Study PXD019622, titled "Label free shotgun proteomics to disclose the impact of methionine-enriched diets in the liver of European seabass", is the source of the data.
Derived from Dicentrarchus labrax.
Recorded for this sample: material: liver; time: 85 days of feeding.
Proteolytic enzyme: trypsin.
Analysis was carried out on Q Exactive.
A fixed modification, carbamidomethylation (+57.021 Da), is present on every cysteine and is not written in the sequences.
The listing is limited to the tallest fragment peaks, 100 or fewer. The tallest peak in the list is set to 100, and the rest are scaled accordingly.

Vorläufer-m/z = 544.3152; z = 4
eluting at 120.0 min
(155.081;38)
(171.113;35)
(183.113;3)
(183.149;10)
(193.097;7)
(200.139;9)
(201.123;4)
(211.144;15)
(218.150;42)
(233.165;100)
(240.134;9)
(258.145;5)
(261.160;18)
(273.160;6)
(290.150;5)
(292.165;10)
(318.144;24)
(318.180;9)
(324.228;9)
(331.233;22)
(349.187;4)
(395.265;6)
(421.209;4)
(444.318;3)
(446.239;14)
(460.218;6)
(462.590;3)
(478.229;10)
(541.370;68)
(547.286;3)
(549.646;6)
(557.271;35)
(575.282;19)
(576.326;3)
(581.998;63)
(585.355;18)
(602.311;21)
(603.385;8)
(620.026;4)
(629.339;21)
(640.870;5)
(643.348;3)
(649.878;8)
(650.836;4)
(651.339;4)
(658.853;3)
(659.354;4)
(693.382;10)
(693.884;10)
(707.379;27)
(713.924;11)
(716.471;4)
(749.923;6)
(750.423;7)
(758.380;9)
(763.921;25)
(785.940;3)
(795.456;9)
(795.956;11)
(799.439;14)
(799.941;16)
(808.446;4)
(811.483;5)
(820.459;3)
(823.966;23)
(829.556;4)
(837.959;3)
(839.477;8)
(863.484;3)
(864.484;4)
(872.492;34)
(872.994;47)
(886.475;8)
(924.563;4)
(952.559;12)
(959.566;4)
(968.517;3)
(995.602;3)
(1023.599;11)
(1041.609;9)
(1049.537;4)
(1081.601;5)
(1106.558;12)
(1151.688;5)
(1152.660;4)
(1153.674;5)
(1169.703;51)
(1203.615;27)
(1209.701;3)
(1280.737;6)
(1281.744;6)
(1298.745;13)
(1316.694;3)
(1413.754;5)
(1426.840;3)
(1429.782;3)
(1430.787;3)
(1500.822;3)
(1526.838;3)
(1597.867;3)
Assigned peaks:
* 171.113 = b2
* 200.139 = y2-H2O
* 201.123 = y2-NH3
* 218.150 = y2
* 318.144 = internal PGY
* 318.180 = b3
* 324.228 = internal PLL
* 331.233 = y3
* 349.187 = internal GYK
* 395.265 = internal PLLA
* 421.209 = internal YKE
* 444.318 = y4
* 446.239 = internal PGYK
* 478.229 = internal GYKE
* 541.370 = y5
* 549.646 = y14^3
* 575.282 = internal PGYKE
* 581.998 = y15^3
* 585.355 = y10^2
* 629.339 = internal PLFRD
* 640.870 = y11-H2O^2
* 649.878 = y11^2
* 713.924 = y12^2
* 795.456 = y13^2
* 795.956 = y13^2 M+1
* 823.966 = y14^2
* 863.484 = y15-H2O^2
* 872.492 = y15^2
* 872.994 = y15^2 M+1
* 959.566 = y8
* 1151.688 = y10-H2O
* 1169.703 = y10
* 1280.737 = y11-H2O
* 1281.744 = y11-H2O M+1
* 1298.745 = y11
* 1426.840 = y12
* 1500.822 = b13-H2O
Assignment: GLFLPGYKEPLFRDPLLAK
Probability: 99%
PTMs: none
Molecular formula: C106H164N24O25
Precursor mass error: +0.8 ppm
Backbone bonds with an ion: 13 of 18
From protein: 4-hydroxyphenylpyruvate dioxygenase (hpda, A0A8C4GVK9)
Location: 155-173
Measured neutral mass: 2173.232 Da
Residues the ladder does not order: G1-L2, P10-L11, F12-D14, A18-K19